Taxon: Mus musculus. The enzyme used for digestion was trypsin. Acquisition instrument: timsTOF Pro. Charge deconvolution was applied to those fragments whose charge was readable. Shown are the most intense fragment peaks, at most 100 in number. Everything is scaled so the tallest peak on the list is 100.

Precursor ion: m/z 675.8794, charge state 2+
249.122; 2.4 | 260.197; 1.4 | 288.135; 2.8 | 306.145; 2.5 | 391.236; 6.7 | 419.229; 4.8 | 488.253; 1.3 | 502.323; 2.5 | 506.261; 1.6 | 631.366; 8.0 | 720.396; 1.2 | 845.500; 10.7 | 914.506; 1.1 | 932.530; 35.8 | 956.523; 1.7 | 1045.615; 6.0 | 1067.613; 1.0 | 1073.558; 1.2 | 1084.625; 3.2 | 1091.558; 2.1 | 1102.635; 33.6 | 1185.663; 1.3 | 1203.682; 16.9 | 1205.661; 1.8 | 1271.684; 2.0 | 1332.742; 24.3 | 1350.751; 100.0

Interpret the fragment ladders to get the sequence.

Since the precursor at m/z 675.8794 has charge 2+, its neutral mass is 1349.744 Da.

y fragments, read from the C-terminus, starting with one water and one proton (19.018):
y2 260.197: +241.179 = a gap (could be K + L/I, in either order)
y4 502.323: +242.126 = a gap (could be E + L/I, or K + N, in either order)
y5 631.366: +129.043 = E
y 845.500: +214.134 = a gap (could be L/I + T, in either order)
y 932.530: +87.030 = S
y 1045.615: +113.085 = L/I
y 1102.635: +57.020 = G
y 1203.682: +101.047 = T
Going from the last y ion to the whole peptide (MH+): 147.07 = F

The b ladder begins at 1.007 (a proton) and is read from the N-terminus:
b2 249.122: +248.115 = a gap (could be F + T, in either order)
b3 306.145: +57.023 = G
b4 419.229: +113.084 = L/I
b5 506.261: +87.032 = S
b 720.396: +214.135 = a gap (could be L/I + T, in either order)
b 1091.558: +371.162 = an unresolved gap
Subtract the last b ion from the whole peptide (MH+, less water): 241.18 = a gap (could be K + L/I, in either order)

These steps get as far as FTGLS[214.135 Da]E[242.126 Da][241.179 Da], leaving the gaps open. Any L could be I.

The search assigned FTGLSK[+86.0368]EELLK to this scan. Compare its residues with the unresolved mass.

K[+86.0368] accounts for the 214.135 gap (calc. 214.132).
EL accounts for the 242.126 gap (calc. 242.127).
LK accounts for the 241.179 gap (calc. 241.179).
Calculated mass 1349.744 Da; observed 1349.744 Da.

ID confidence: 0.90
Assignments: b2+ (249.12), y2+ (260.20), b3-H2O+ (288.14), b3+ (306.15), a4+ (391.24), b4+ (419.23), b5-H2O+ (488.25), y4+ (502.32), b5+ (506.26), y5+ (631.37), b6+ (720.40), y6+ (845.50), y7+ (932.53), y8+ (1045.62), b9-H2O+ (1073.56), y9-H2O+ (1084.63), b9+ (1091.56), y9+ (1102.64), y10-H2O+ (1185.66), y10+ (1203.68), prec+ (1350.75)